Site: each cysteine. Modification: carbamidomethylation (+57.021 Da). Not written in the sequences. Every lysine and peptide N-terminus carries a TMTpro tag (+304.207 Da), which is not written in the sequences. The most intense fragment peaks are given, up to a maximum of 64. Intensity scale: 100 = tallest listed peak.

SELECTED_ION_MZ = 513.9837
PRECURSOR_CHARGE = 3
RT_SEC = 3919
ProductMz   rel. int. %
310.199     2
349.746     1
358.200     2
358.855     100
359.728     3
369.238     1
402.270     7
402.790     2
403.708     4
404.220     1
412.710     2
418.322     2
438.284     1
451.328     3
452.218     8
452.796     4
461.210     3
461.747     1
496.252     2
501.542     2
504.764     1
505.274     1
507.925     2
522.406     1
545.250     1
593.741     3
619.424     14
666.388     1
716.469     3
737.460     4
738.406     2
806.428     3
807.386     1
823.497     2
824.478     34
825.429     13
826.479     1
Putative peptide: TLFASPPAK (0.99)
Elemental formula: C60[13C]14H120N12[15N]4O18 | Precursor mass error: -1.6 ppm | Intensity explained: 29% | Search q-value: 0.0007 | Organism: Homo sapiens | Neutral mass: 1538.929 Da | Stretches of unproven order: T1-F3, P7-A8
Explained peaks: b5 (824.478); y3 (619.424); y5(2+) (402.270); b4 (737.460); y1 (451.328); y4 (716.469); y3(2+) (310.199); b3 (666.388)

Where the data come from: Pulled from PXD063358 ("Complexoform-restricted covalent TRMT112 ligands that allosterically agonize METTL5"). Sample from Homo sapiens. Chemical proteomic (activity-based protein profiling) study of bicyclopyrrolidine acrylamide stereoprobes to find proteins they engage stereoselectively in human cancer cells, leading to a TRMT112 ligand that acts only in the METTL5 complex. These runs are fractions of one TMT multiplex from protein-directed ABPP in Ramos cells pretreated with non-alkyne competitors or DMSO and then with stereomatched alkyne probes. Ramos cells treated with competitors (50 µM, 3 h) then alkyne probes (10 µM, 1 h); lysate click-conjugated to biotin-azide, streptavidin-enriched, on-bead trypsin digest, TMT labelled, fractionated; C18 nanoLC, Orbitrap MS3-based TMT quantification. The sample: strain: Ramos; material: cells; extract: streptavidin enrichment of probe-labelled proteins (protein-directed ABPP); method: TMT multiplex, MS3, Orbitrap; multiplexed conditions: DMSO or competitors FWG-1A, FWG-1B, FWG-2A, FWG-2B (50 µM, 3 h) followed by alkyne probes FWG-3A, FWG-3B, FWG-4A, FWG-4B (10 µM, 1 h); fraction: 10. For digestion, trypsin was used. Spectra were acquired by CID fragmentation.